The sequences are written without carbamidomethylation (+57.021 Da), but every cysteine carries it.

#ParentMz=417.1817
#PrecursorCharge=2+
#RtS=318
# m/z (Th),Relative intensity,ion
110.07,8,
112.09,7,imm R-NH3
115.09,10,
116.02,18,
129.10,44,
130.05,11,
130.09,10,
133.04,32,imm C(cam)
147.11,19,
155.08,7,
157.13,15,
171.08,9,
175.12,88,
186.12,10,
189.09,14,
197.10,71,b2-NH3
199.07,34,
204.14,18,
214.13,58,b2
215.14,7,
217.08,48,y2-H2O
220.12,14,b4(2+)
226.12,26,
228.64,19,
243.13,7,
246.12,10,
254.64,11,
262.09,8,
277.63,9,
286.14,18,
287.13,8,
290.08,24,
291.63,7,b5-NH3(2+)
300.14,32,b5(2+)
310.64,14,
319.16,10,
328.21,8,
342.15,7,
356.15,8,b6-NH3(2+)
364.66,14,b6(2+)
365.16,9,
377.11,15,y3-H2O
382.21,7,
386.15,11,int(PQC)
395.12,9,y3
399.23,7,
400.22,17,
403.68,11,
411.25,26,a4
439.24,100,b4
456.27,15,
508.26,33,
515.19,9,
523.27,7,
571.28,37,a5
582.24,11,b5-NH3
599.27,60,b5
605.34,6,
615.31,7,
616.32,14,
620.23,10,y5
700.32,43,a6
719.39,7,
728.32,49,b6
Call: GRPQCES
Probability correct: 0.75

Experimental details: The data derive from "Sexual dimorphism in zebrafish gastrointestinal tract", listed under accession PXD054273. Sample organism: Danio rerio. Experimental condition: material: gastrointestinal tract. Digestion: trypsin. Precursors were fragmented using HCD; instrument: Q Exactive HF.